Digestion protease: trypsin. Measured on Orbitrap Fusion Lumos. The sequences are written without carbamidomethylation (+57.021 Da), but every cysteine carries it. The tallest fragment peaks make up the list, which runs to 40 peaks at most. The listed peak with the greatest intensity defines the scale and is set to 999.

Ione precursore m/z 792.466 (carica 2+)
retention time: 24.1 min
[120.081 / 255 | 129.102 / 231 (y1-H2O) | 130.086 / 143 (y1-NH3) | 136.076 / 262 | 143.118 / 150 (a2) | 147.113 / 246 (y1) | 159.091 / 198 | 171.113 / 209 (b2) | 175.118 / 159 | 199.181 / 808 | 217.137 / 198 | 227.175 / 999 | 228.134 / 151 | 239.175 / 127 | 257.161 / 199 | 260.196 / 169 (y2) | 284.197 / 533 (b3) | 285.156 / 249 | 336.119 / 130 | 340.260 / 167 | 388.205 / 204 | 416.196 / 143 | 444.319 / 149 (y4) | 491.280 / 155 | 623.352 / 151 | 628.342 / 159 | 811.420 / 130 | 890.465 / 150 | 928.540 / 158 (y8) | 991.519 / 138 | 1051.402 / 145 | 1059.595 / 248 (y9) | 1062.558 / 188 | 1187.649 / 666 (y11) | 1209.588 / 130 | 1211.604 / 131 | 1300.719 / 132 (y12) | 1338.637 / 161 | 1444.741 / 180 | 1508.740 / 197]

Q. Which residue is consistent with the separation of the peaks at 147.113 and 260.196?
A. The difference is 113.083, which corresponds to leucine or isoleucine (L/I), residue mass 113.084.

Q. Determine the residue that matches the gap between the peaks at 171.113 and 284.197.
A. The two peaks differ by 113.084; this matches leucine or isoleucine (L/I), residue mass 113.084.

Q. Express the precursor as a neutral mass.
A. 1582.917 Da; that is (m/z − 1.00728) times 2.

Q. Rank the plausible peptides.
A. IGIIGAMQQEVAILK
Chance of being right: 99%

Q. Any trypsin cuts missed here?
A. No.

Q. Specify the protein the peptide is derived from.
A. 5'-methylthioadenosine/S-adenosylhomocysteine nucleosidase (mtnN, Q9KPI8), residues 3 to 17.